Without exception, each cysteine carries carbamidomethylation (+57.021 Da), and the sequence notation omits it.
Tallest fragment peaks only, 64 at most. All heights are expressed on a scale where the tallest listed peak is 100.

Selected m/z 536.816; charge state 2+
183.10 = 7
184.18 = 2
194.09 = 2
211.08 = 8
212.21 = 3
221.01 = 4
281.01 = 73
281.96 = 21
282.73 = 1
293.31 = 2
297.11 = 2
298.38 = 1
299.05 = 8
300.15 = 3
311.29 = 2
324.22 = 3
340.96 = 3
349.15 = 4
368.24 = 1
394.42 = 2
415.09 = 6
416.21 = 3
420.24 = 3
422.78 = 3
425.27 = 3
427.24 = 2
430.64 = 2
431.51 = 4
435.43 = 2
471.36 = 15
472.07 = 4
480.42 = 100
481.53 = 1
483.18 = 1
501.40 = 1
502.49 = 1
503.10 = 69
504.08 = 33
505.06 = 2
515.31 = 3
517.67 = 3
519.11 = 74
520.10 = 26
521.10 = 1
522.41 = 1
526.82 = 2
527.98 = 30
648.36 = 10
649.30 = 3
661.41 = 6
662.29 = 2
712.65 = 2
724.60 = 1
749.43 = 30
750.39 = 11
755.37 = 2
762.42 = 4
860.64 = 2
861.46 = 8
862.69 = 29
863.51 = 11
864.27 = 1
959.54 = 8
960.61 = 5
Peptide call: LPLTDLATTK 99%
Chemical formula: C48H85N11O16 | Calculated monoisotopic mass: 1071.6176 Da | Matched intensity: 36% | Backbone bonds with an ion: 6 of 9 | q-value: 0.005 | Species: Thermaerobacillus caldiproteolyticus | Neutral mass: 1071.617 Da | Cleavage: one end was not made by the enzyme
Labelled peaks:
183.10 = 7 a2
184.18 = 2 ?
194.09 = 2 ?
211.08 = 8 b2
212.21 = 3 ?
221.01 = 4 ?
281.01 = 73 ?
281.96 = 21 ?
282.73 = 1 ?
293.31 = 2 ?
297.11 = 2 ?
298.38 = 1 ?
299.05 = 8 ?
300.15 = 3 ?
311.29 = 2 ?
324.22 = 3 b3
340.96 = 3 ?
349.15 = 4 y3
368.24 = 1 ?
394.42 = 2 ?
415.09 = 6 ?
416.21 = 3 ?
420.24 = 3 y4
422.78 = 3 ?
425.27 = 3 b4
427.24 = 2 ?
430.64 = 2 ?
431.51 = 4 ?
435.43 = 2 ?
471.36 = 15 y9-18^2
472.07 = 4 ?
480.42 = 100 y9^2
481.53 = 1 ?
483.18 = 1 ?
501.40 = 1 ?
502.49 = 1 ?
503.10 = 69 ?
504.08 = 33 ?
505.06 = 2 ?
515.31 = 3 y5-18
517.67 = 3 ?
519.11 = 74 ?
520.10 = 26 ?
521.10 = 1 ?
522.41 = 1 ?
526.82 = 2 ?
527.98 = 30 parent-18^2
648.36 = 10 y6
649.30 = 3 y6 iso1
661.41 = 6 ?
662.29 = 2 ?
712.65 = 2 ?
724.60 = 1 ?
749.43 = 30 y7
750.39 = 11 y7 iso1
755.37 = 2 ?
762.42 = 4 ?
860.64 = 2 ?
861.46 = 8 ?
862.69 = 29 ?
863.51 = 11 ?
864.27 = 1 ?
959.54 = 8 y9
960.61 = 5 y9 iso1

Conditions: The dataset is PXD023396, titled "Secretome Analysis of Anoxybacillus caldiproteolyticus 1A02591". Species sampled: Thermaerobacillus caldiproteolyticus. Secreted proteases of a thermophilic deep-sea hydrothermal vent bacterium were surveyed to understand its role in organic nitrogen degradation. The strain was grown in casein medium and the culture supernatant proteome was analysed in a single run. Enzyme: trypsin. Acquisition: CID on LTQ Orbitrap Elite. Fragment tolerance: 0.5 m/z.